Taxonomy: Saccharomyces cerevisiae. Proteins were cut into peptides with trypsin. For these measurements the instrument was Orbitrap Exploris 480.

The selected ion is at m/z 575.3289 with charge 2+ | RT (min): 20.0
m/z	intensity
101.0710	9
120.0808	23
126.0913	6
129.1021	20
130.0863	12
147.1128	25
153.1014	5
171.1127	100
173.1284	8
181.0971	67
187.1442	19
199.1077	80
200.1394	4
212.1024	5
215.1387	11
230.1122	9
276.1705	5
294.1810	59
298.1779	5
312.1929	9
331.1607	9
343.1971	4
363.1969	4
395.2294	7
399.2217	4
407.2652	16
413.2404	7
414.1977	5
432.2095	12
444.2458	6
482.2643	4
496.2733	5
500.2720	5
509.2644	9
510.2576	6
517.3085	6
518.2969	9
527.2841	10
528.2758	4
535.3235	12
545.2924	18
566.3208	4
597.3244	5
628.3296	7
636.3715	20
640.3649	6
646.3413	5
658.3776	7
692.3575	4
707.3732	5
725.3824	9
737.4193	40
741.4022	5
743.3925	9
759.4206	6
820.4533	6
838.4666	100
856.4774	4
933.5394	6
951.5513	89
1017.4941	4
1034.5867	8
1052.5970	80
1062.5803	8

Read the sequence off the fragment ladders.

The precursor's neutral mass is 1148.643 Da, given m/z 575.3289 and charge 2+.

y-ion series, C-terminus onward, starting at 19.018 (water plus a proton):
y1 147.1128: +128.0950 = K
y2 294.1810: +147.0682 = F
y3 407.2652: +113.0842 = L/I
y4 535.3235: +128.0583 = Q
y5 636.3715: +101.0480 = T
y6 737.4193: +101.0478 = T
y7 838.4666: +101.0473 = T
y8 951.5513: +113.0847 = L/I
y9 1052.5970: +101.0457 = T
What is left from the last y ion to MH+: 97.05 = P

b ions in order from the N-terminus, measured from a proton (1.007):
b2 199.1077: +198.1004 = a gap (could be P + T, in either order)
b3 312.1929: +113.0852 = L/I
b4 413.2404: +101.0475 = T
b ion 743.3925: +330.1521 = a gap that this step does not resolve
b ion 856.4774: +113.0849 = L/I
Going from the last b ion to the whole peptide (MH+ minus water): 275.16 = a gap (could be F + K, in either order)

The matching sequence is PTLTTTQIFK, which has a calculated mass of 1148.644 Da. Note that the steps do not separate L from I.

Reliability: firm
Fragment annotation: y7+ at 838.4666, a2+ at 171.1127, y8+ at 951.5513, y9+ at 1052.5970, b2+ at 199.1077, b2-H2O+ at 181.0971, y2+ at 294.1810, y6+ at 737.4193, y1+ at 147.1128, F immonium at 120.0808, y1-H2O+ at 129.1021, y5+ at 636.3715, internal TL-CO at 187.1442, y3+ at 407.2652, internal TTTQ at 432.2095, y4+ at 535.3235, y1-NH3+ at 130.0863, internal TL at 215.1387, b7+ at 743.3925, b7-H2O+ at 725.3824, b3+ at 312.1929, internal TQ at 230.1122, Q immonium at 101.0710, y4-NH3+ at 518.2969, internal TTQ at 331.1607, y9-H2O+ at 1034.5867, b4-H2O+ at 395.2294, b4+ at 413.2404, y8-H2O+ at 933.5394, internal TTQI at 444.2458, y7-H2O+ at 820.4533, y2-H2O+ at 276.1705, b6-H2O+ at 597.3244, b5-H2O+ at 496.2733, internal TQ-H2O at 212.1024, internal TQI at 343.1971, b8+ at 856.4774, precursor-H2O++ at 566.3208